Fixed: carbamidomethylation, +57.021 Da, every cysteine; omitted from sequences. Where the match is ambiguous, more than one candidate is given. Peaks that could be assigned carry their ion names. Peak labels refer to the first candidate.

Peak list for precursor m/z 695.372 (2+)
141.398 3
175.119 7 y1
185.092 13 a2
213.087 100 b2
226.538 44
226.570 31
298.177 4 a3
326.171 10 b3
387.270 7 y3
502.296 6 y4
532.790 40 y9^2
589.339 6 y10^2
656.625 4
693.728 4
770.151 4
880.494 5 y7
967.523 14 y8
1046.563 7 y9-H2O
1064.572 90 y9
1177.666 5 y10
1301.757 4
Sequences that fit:
1. PDIPSSYKDVIR (0.99)
Calculated monoisotopic mass: 1388.7300 Da
Matched intensity: 77%
Backbone bonds with an ion: 7 of 11
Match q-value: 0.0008
Precursor neutral mass: 1388.729 Da
Cleavage: one end was not made by the enzyme
Residues the ladder does not order: P1-D2, S6-K8, V10-I11

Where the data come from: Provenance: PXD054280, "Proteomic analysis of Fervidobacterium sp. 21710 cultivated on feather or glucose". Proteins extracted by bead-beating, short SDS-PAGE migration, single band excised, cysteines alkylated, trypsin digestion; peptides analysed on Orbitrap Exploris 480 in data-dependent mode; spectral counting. Experimental condition: organism: Fervidobacterium sp; strain: DSM 21710; genome: CP126500. The proteins underwent trypsin digestion. The spectra were recorded on Orbitrap Exploris 480.